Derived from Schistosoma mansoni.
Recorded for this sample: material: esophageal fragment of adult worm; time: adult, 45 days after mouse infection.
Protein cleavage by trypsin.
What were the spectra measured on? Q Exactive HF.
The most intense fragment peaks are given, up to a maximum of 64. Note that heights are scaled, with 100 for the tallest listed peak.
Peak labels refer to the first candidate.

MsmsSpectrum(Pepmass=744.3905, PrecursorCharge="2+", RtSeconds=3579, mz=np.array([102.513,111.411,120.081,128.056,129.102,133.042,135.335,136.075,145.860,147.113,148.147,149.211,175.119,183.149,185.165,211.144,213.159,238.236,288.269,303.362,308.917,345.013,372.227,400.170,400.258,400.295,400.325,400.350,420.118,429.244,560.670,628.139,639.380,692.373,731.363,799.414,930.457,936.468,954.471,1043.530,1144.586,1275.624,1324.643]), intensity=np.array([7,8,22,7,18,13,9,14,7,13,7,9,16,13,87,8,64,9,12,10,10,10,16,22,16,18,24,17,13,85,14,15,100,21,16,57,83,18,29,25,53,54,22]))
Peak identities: 147.11 = y1, 372.23 = y3, 429.24 = y4, 639.38 = y6, 799.41 = y7, 930.46 = y8, 1043.53 = y9, 1144.59 = y10, 1275.62 = y11, 213.16 = b2, 129.10 = y1-H2O, 1324.64 = b12-NH3, 185.17 = a2, 183.15 = PI-CO internal, 211.14 = PI internal, 133.04 = immonium C(cam)
Suggested sequence: IVMTLMC(cam)PIGPQK (0.99)
Modified residues: carbamidomethylation on C7
Chemical formula: C65H114N16O17S3
Bond coverage: 9 of 12
Measured neutral mass: 1486.766 Da
Residues the ladder does not order: I1-V2, P8-I9, P11-Q12